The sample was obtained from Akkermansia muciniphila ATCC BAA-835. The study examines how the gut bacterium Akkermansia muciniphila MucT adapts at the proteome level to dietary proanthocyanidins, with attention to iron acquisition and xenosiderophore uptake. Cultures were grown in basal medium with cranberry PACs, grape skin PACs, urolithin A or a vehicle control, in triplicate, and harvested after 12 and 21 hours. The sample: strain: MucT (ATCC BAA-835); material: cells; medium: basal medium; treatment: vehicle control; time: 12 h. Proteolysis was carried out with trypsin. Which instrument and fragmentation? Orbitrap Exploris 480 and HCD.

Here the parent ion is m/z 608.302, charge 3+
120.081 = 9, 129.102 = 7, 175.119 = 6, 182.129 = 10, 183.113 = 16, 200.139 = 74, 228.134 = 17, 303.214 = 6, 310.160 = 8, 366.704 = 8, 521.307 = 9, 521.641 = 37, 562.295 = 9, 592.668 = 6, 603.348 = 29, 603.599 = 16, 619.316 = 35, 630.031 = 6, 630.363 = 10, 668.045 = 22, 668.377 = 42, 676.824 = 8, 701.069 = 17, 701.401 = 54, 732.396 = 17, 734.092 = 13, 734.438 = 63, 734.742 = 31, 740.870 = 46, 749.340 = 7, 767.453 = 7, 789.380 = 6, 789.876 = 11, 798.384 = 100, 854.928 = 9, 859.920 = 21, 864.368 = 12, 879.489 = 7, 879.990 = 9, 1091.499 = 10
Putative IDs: {"NLDGCRIGFDLGGSDRK": "very likely, 90%"}
PTMs: none
Chemical formula: C75H123N25O26S
Calculated mass: 1821.8792 Da
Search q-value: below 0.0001
Source protein: ROK family protein (Amuc_0590, B2UPF0)
Protein positions: 148-164
Order not shown by the fragments: G4-D10, G13-D15, R16-K17
Annotated peaks:
F immonium 120.081
y1-H2O+ 129.102
a2+ 200.139
b2+ 228.134
y2+ 303.214
y6++ 310.160
y7++ 366.704
y5+ 562.295
y6+ 619.316
y7+ 732.396
y14++ 740.870
y15-H2O++ 789.380
y15-NH3++ 789.876
y15++ 798.384
y16++ 854.928
b10+ 1091.499